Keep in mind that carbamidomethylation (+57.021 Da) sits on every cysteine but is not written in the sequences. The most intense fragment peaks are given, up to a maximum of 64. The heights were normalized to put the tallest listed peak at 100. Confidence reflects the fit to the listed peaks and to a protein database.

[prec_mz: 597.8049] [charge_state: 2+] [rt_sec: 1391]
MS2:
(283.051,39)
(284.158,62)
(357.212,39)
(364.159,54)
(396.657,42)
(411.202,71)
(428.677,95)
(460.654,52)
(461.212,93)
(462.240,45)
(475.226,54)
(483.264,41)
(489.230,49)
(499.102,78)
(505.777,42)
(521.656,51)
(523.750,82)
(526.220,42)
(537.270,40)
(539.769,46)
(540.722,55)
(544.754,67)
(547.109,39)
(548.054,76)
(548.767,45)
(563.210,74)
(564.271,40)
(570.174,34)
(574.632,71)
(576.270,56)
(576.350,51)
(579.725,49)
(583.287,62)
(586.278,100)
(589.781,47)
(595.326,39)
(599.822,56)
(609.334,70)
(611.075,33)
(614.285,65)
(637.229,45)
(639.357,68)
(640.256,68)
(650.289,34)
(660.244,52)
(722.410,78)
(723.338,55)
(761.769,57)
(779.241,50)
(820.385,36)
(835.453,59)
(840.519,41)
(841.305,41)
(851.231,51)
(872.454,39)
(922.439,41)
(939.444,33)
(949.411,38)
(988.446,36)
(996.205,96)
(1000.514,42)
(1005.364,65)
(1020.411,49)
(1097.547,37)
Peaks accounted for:
| m/z | ion |
|---|---|
| 609.334 | y5 |
| 722.410 | y6 +I |
| 1000.514 | y8 +DY |
| 1097.547 | y9 +P |
| 586.278 | b5 |
| 820.385 | b7 +PH |
| 949.411 | b8 +E |
| 475.226 | b8(2+) |
| 357.212 | y3-H2O |
Peptide call: PPDYIPHEVK
Chance of being right: 0.65
Competing matches: none in contention
Measured neutral mass: 1193.595 Da

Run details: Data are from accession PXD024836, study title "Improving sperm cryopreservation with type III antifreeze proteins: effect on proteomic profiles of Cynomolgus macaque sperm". Conditions of this sample: organism: Macaca fascicularis; material: sperm. Protein digestion was performed with trypsin. Source instrument: timsTOF Pro.